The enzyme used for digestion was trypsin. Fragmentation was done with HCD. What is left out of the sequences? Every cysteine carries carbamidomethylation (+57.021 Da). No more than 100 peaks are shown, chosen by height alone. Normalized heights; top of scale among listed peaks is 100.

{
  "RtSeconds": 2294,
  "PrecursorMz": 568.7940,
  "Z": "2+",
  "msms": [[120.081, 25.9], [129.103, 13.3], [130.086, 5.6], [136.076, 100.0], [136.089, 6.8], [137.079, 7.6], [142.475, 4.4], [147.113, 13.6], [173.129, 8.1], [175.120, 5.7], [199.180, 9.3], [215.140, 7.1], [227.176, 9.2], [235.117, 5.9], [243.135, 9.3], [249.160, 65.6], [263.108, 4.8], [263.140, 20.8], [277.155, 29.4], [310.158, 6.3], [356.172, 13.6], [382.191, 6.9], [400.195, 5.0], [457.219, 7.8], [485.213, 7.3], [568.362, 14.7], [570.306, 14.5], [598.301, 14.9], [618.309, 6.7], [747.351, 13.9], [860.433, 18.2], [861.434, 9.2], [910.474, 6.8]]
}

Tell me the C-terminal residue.
F, that is, phenylalanine.

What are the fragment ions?
y2 = 263.140 | y3 = 400.195 | y5 = 618.309 | y6 = 747.351 | y7 = 860.433 | b2 = 277.155 | y3-H2O = 382.191 | a2 = 249.160 | int LI-CO = 199.180 | int IE-CO = 215.140 | int LI = 227.176 | int HP = 235.117 | int IE = 243.135 | int FAH = 356.172 | int EFAH = 485.213 | imm. F = 120.081 | imm. Y = 136.076 | imm. Y M+1 = 137.079 | y7 M+1 = 861.434

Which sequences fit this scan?
YLIEFAHPF
How sure: firm, 99%
Runners-up: none

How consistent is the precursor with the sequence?
Calculated m/z 568.7924 implies an error of +2.8 ppm.